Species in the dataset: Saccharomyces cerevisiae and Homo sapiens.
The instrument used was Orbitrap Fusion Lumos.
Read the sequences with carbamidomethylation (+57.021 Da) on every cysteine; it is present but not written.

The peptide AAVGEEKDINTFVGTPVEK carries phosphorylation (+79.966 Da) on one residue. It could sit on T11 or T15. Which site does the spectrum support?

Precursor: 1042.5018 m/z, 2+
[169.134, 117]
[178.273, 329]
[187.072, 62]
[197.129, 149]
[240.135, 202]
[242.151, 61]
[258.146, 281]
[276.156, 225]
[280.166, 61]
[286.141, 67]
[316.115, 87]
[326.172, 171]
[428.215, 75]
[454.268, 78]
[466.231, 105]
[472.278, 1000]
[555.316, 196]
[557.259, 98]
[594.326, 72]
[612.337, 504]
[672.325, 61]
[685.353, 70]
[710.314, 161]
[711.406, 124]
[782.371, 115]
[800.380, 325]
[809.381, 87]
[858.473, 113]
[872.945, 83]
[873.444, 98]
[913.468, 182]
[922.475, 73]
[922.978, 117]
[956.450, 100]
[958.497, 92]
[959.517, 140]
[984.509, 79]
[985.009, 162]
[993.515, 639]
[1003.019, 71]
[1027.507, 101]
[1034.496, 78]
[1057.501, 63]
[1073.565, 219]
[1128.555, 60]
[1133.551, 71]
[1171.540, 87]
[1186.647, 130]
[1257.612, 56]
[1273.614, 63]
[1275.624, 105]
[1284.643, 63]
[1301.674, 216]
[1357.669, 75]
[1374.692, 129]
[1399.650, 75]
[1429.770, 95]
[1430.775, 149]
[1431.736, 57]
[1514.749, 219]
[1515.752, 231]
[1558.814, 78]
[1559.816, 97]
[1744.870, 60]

Answer: T15 (AAVGEEKDINTFVGT[+79.9663]PVEK). The site that agrees with y6 at 710.314, b12 at 1275.624 and b13 at 1374.692 is T15 and not T11.

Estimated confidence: 99%
Peaks accounted for: 169.134 -> int(PV-CO); 187.072 -> int(GE); 197.129 -> int(PV); 242.151 -> b3; 258.146 -> y2-H2O; 276.156 -> y2; 286.141 -> int(VGE); 316.115 -> int(GEE); 326.172 -> int(PVE); 428.215 -> b5; 454.268 -> y4-H2O; 472.278 -> y4; 555.316 -> y5-H3PO4; 557.259 -> b6; 612.337 -> y6-H3PO4; 685.353 -> b7; 710.314 -> y6; 711.406 -> y7-H3PO4; 782.371 -> b8-H2O; 800.380 -> b8; 809.381 -> y7; 858.473 -> y8-H3PO4; 872.945 -> y16-H3PO4^2; 873.444 -> y16-H3PO4^2 M+1; 913.468 -> b9; 922.475 -> y17-H3PO4^2; 922.978 -> y17-H3PO4^2 M+1; 956.450 -> y8; 959.517 -> y9-H3PO4; 993.515 -> precursor-H3PO4^2; 1027.507 -> b10; 1057.501 -> y9; 1073.565 -> y10-H3PO4; 1128.555 -> b11; 1171.540 -> y10; 1186.647 -> y11-H3PO4; 1257.612 -> b12-H2O; 1275.624 -> b12; 1301.674 -> y12-H3PO4; 1357.669 -> b13-NH3; 1374.692 -> b13; 1399.650 -> y12; 1429.770 -> y13-H3PO4; 1430.775 -> y13-H3PO4 M+1; 1514.749 -> b15-H3PO4; 1515.752 -> b15-H3PO4 M+1; 1558.814 -> y14-H3PO4; 1559.816 -> y14-H3PO4 M+1; 1744.870 -> y16-H3PO4